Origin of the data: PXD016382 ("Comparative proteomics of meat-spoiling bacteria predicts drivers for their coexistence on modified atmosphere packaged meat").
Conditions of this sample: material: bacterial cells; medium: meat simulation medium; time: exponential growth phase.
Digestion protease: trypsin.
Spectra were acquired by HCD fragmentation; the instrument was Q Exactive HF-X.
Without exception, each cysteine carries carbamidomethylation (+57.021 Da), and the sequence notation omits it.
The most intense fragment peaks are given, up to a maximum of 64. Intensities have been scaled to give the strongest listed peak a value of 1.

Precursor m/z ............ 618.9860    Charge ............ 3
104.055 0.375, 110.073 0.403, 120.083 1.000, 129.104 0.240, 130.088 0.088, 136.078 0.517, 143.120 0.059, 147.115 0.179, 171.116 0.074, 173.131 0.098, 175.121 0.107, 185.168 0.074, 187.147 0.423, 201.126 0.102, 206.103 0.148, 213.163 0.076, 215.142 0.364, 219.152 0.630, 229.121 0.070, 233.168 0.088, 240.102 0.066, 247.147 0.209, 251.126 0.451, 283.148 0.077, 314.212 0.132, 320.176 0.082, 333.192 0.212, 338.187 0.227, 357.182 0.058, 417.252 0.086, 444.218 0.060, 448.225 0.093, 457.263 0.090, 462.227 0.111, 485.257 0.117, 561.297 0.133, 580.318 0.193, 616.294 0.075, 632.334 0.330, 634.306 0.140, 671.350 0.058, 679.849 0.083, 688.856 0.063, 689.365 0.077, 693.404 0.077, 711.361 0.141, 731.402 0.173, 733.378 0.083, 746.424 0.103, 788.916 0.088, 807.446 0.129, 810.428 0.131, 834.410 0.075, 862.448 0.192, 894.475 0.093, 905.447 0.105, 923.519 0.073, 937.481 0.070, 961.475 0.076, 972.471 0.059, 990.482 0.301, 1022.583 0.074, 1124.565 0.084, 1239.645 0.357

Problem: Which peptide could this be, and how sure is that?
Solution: MFSLHPTFYVAVEGEK
Assignment confidence: 99%

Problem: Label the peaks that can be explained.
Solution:
104.06,imm(M)
110.07,imm(H)
120.08,imm(F)
129.10,y(1)-H2O
130.09,y(1)-NH3
136.08,imm(Y)
143.12,int(VA-CO)
147.12,y(1)
171.12,int(VA)
173.13,int(SL-CO)
201.13,int(SL)
229.12,int(VE)
251.13,a(2)
320.18,int(SLH-H2O)
338.19,int(SLH)
357.18,b(6) 2+
444.22,y(4)-H2O
462.23,y(4)
485.26,int(FSLH)
561.30,y(5)
632.33,y(6)
679.85,y(12)-H2O 2+
688.86,y(12) 2+
731.40,y(7)
788.92,y(14) 2+
862.45,y(15) 2+
894.48,y(8)
961.48,b(8)
1239.65,y(11)
Apparently also in the isolation window: FVEQVWDWK [z=2] - b(2) 247.15, y(3) 448.23, y(4) 634.31, y(5) 733.38, y(7) 990.48